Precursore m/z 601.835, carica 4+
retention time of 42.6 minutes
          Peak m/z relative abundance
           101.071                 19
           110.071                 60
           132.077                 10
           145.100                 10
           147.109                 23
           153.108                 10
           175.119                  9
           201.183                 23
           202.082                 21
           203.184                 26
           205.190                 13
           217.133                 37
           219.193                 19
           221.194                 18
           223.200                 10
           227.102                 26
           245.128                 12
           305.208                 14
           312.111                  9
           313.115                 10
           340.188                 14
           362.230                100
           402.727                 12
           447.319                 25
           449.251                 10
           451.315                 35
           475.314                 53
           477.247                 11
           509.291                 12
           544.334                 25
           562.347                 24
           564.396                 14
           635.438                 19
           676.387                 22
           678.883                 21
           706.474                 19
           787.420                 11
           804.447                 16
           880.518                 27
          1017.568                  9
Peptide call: (itraq8)-GISNQPFPELHC(pam)AALK(itraq8) (0.90)
Chemical formula: C94[13C]14H174N28[15N]2O29S
Matched intensity: 73%
Cleavages seen: 12 of 15
Neutral mass: 2403.311 Da
Explained peaks:
101.07  imm. Q
110.07  imm. H
202.08  internal-SN
217.13  internal-PF-CO
227.10  internal-PE
245.13  internal-PF
305.21  tag ion
312.11  internal-HC(pam)
362.23  b1
447.32  a2
451.32  y1
475.31  b2
509.29  y6 2+
544.33  b3-H2O
562.35  b3
564.40  y2
635.44  y3
676.39  b4
678.88  y9 2+
706.47  y4
787.42  b5-NH3
804.45  b5
880.52  y5
1017.57  y6

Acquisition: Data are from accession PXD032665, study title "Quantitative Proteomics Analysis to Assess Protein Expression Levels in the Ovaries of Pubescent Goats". Biological source: Capra hircus. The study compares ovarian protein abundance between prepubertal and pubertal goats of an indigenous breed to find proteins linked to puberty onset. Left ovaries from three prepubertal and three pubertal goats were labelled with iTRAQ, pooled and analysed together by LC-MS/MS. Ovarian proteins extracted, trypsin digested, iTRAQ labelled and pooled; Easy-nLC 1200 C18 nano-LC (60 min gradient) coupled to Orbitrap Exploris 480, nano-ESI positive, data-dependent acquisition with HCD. Conditions of this sample: strain: Anhui white goat; material: ovary; itraq mix: prepubertal and pubertal ovaries. Digest: trypsin.